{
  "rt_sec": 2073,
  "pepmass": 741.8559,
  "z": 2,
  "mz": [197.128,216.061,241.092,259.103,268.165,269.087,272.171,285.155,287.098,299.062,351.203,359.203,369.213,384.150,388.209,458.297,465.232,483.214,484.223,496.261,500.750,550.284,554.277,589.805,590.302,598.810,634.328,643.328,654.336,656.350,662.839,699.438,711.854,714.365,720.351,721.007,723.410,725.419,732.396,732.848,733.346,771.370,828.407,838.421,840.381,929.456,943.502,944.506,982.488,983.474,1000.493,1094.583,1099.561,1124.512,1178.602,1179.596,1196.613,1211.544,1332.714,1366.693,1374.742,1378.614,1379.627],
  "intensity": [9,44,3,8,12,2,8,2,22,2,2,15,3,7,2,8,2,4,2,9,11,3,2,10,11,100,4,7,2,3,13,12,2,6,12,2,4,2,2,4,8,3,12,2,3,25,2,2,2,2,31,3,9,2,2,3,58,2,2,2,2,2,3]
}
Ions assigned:
y(2) +PR: 272.171
y(3) +S: 359.203
y(4) +H: 496.261
y(5) +F: 643.328
y(6) +A: 714.365
y(7) +N: 828.407
y(8) +T: 929.456
y(8)²⁺: 465.232
y(9) +A: 1000.493
y(9)²⁺: 500.750
y(10) +V: 1099.561
y(10)²⁺: 550.284
y(11) +P: 1196.613
y(11)²⁺: 598.810
y(12)²⁺ +A: 634.328
y(13)²⁺ +G: 662.839
b(2) +[Carbamyl]-DG: 216.061
b(3) +A: 287.098
b(4) +P: 384.150
b(5) +V: 483.214
b(9): 840.381
b(11) +FH: 1124.512
b(12) +S: 1211.544
y(9)-H2O: 982.488
y(9)-NH3: 983.474
y(11)-H2O: 1178.602
y(11)-NH3: 1179.596
y(11)-H2O²⁺: 589.805
y(11)-NH3²⁺: 590.302
b(3)-H2O: 269.087
a(3): 259.103
precursor-H2O²⁺: 732.848
precursor-NH3²⁺: 733.346
int. PV: 197.128
int. APV: 268.165
int. PVAT: 369.213
Best match: [Carbamyl]-DGAPVATNAFHSPR
Confidence: 99%
Modified residues: carbamylation on the N-terminus
Chemical formula: C63H95N21O21
Calculated mass: 1481.7011 Da
Mass error: -2.6 ppm
Bond coverage: 12 of 13
Precursor neutral mass: 1481.697 Da
Order not shown by the fragments: P13-R14

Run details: The sample was obtained from Homo sapiens. Experimental condition: strain: BT-474; material: cultured breast cancer cells; extract: full proteome, hydrophilic strong anion exchange fractionation; fraction: 4. enzyme=trypsin. Note that fragmentation was by HCD.